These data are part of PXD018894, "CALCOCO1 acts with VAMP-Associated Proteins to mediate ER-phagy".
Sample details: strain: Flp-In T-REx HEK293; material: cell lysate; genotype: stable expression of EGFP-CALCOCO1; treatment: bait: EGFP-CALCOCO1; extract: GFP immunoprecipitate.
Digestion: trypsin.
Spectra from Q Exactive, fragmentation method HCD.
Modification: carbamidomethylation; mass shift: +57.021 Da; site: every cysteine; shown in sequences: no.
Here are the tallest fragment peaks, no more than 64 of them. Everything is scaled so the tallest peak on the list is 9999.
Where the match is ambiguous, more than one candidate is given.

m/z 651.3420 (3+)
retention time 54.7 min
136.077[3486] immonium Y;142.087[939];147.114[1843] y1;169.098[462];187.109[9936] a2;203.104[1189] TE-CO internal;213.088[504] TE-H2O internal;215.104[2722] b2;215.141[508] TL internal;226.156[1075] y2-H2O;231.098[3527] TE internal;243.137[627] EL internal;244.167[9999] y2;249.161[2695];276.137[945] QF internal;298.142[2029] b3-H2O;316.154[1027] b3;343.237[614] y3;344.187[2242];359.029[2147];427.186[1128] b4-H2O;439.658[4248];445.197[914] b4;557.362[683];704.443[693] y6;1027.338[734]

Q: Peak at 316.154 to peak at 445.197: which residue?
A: The gap amounts to 129.043; the matching residue is glutamate (E) at residue mass 129.043.

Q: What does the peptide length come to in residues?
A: The peptide has 17 residues.

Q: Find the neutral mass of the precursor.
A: M = (m/z − 1.00728) × 3 = 1951.004 Da.

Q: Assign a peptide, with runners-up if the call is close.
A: DVTELYLDGNQFTLVPK
Estimated probability: 0.99